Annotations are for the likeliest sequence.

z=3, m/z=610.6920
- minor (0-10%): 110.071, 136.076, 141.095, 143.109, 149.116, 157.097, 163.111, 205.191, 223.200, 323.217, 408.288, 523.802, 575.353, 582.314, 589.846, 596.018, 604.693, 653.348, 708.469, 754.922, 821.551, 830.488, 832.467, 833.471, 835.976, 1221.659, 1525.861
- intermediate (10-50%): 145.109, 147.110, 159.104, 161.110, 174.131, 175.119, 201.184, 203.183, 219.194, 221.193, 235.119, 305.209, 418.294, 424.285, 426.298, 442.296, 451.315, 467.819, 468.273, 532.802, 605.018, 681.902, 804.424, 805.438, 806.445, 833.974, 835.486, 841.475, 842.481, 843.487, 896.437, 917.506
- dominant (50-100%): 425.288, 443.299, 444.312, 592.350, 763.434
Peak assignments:
175.12	y1 +R
708.47	y3 +TK[+304.2054]
821.55	y4 +L
467.82	y5++ +L
681.90	y9++
468.27	b1 +[+304.2054]-Y
582.31	b2 +N
653.35	b3 +A
896.44	b5 +NE
604.69	precursor-H2O+++
605.02	precursor-NH3+++
136.08	immonium Y
305.21	cleaved tag
Candidates:
1. [+304.2054]-YNANELLTK[+304.2054]R (0.90)
Modified residues: an iTRAQ 8-plex tag on the N-terminus and an iTRAQ 8-plex tag on K9 | Elemental formula: C67[13C]14H136N22[15N]2O23 | Theoretical neutral mass: 1829.0621 Da | Share of listed intensity explained: 16% | Bond coverage: 7 of 9 | Precursor neutral mass: 1829.054 Da | Residues whose order the peaks leave open: N4-E5, T8-K9

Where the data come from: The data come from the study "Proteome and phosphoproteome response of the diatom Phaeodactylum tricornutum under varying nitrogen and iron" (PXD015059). The biological source of the sample is Phaeodactylum tricornutum. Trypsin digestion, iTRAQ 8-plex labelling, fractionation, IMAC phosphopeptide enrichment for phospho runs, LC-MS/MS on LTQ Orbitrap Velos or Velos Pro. Conditions of this sample: material: cells. Proteins were digested with trypsin. The peptides were measured on LTQ Orbitrap Velos.